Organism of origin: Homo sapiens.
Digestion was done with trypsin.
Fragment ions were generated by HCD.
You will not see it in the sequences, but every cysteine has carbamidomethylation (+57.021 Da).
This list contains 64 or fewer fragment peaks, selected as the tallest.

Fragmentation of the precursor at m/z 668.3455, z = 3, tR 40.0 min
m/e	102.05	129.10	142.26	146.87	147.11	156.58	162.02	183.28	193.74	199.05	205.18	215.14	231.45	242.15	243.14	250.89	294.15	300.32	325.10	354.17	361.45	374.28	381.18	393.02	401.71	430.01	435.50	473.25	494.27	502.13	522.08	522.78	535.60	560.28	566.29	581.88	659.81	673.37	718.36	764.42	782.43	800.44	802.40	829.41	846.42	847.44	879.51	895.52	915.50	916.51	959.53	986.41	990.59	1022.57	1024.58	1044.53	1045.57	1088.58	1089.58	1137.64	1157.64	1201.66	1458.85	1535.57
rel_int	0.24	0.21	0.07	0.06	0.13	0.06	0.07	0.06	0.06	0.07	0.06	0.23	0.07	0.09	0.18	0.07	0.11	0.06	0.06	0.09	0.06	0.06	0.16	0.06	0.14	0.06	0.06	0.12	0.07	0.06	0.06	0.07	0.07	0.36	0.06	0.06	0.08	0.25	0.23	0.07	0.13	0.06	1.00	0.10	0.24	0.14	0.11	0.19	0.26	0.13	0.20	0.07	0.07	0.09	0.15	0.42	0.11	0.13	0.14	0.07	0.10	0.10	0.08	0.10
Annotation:
y1	147.11
y2	294.15
y3	381.18
y4	494.27
y6	718.36
y7	846.42
b4	473.25
b5	560.28
b6	673.37
b7	802.40
b7++	401.71
b8	915.50
b9	1044.53
b9++	522.78
b10	1157.64
y1-H2O	129.10
y7-NH3	829.41
LE-CO internal	215.14
LQ internal	242.15
LE internal	243.14
Imm-E	102.05
Suggested sequence: RTSQSLEIELQSHLSM[+15.9949]K 99%
Modifications: oxidation on M16 | Molecular formula: C83H143N25O30S | Monoisotopic mass: 2002.0153 Da | Explained intensity: 56% | Bond coverage: 12 of 16 | Protein: Keratin, type I cytoskeletal 20 (KRT20, P35900) | Protein positions: 291-307 | Species: Homo sapiens | Order taken from the database: R1-Q4, S12-H13